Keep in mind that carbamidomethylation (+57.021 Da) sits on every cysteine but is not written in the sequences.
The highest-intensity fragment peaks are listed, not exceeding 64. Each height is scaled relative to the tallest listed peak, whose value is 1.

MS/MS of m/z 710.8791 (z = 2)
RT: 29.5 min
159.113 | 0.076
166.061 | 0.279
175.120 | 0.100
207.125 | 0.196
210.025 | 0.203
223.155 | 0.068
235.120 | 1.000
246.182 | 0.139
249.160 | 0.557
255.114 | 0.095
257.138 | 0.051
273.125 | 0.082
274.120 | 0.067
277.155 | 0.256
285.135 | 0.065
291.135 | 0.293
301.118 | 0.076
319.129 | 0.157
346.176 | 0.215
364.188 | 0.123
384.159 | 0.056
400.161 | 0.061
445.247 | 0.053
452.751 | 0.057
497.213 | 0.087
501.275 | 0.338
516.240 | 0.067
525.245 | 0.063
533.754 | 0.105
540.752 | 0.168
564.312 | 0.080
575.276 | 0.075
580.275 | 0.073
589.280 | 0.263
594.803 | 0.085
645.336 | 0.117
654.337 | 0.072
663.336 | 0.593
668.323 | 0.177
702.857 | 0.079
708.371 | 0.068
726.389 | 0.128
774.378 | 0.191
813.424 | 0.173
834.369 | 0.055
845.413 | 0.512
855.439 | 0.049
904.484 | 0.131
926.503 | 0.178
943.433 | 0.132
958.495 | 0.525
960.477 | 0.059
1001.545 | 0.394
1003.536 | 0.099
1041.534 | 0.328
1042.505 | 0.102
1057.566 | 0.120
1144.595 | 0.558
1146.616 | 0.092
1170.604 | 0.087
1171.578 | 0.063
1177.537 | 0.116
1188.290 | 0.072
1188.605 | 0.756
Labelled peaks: 175.120 y1; 645.336 y5; 774.378 y6; 845.413 y7; 958.495 y8; 1057.566 y9; 1144.595 y10; 277.155 b2; 364.188 b3; 346.176 b3-H2O; 445.247 b4-H2O; 249.160 a2
Best match: YLSVLAENENLR (99%)
Calculated monoisotopic mass: 1419.7358 Da | Precursor error: +5.5 ppm | Matched intensity: 28% | Bonds covered: 7 of 11 | Precursor neutral mass: 1419.744 Da

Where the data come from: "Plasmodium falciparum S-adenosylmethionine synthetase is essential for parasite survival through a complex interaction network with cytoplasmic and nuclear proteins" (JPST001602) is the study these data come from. Sample details: organism: Plasmodium falciparum; strain: NF54; extract: streptavidin pull-down of biotinylated proteins; method: nanoLC-MS/MS Orbitrap Exploris 480 DDA positive mode. The protein sample was treated with trypsin for digestion. Fragmentation by HCD.